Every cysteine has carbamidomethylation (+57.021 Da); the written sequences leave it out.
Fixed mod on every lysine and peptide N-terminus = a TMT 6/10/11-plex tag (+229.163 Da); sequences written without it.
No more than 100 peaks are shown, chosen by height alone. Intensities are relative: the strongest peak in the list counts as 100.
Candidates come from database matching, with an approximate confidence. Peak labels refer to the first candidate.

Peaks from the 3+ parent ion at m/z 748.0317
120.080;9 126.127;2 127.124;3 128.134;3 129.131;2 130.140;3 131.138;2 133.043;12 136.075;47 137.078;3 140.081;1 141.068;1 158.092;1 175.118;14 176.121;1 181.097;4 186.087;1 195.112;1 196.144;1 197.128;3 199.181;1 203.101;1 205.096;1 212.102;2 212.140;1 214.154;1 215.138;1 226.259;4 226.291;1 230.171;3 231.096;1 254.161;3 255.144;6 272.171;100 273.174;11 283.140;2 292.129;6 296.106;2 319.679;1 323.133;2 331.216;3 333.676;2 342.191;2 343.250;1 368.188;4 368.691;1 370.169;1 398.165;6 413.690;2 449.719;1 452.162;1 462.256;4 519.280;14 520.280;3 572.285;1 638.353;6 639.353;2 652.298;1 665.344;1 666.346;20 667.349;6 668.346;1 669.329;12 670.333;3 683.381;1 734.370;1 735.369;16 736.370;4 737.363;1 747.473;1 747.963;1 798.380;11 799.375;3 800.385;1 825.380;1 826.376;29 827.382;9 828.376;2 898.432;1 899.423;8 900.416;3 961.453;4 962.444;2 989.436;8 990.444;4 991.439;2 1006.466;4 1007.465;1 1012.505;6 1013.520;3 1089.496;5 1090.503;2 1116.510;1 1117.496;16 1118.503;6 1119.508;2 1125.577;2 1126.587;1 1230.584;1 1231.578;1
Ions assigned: y1 = 175.118, y2 = 272.171, y5 = 572.285, y6 = 669.329, y7 = 798.380, y8 = 899.423, y9 = 1012.505, y10 = 1125.577, b1 = 331.216, b2 = 462.256, b3 = 519.280, b4 = 666.346, b5 = 826.376, b6 = 989.436, b7 = 1117.496, b8 = 1230.584, y1-NH3 = 158.092, y2-H2O = 254.161, y2-NH3 = 255.144, y3-NH3 = 370.169, y6-NH3 = 652.298, a4 = 638.353, a7 = 1089.496, internal NA = 186.087, internal LT-H2O = 197.128, internal TE-CO = 203.101, internal GF = 205.096, internal PN = 212.102, internal LT = 215.138, internal TE = 231.096, internal PNA = 283.140, internal YQ = 292.129, internal PNAD = 398.165, internal CYQ = 452.162, immonium F = 120.080, immonium C(cam) = 133.043, immonium Y = 136.075, cleaved tag = 230.171, reporter ion = 126.127, reporter ion = 127.124, reporter ion = 128.134, reporter ion = 129.131, reporter ion = 130.140, reporter ion = 131.138, immonium Y M+1 = 137.078, y1 M+1 = 176.121, y2 M+1 = 273.174, b3 M+1 = 520.280, a4 M+1 = 639.353, b4 M+1 = 667.349, y6 M+1 = 670.333, b5 M+1 = 827.382, b6 M+1 = 990.444, b6 M+2 = 991.439, a7 M+1 = 1090.503, b7 M+1 = 1118.503, b7 M+2 = 1119.508, y10 M+1 = 1126.587, b8 M+1 = 1231.578
Match: TMGFCYQILTEPNADPR
Estimated probability: 99%
Modified residues: only the fixed ones
Calculated monoisotopic mass: 2241.0761 Da
Error: -1.3 ppm
Explained intensity: 83%
Cleavages seen: 14 of 16
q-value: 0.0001
Organism: Homo sapiens
Observed mass: 2241.073 Da
Stretches of unproven order: N13-D15

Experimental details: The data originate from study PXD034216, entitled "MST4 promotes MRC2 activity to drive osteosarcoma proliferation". The sample originates from Homo sapiens. Protease for the digest: trypsin. MS instrument: Orbitrap Fusion | fragmentation: HCD.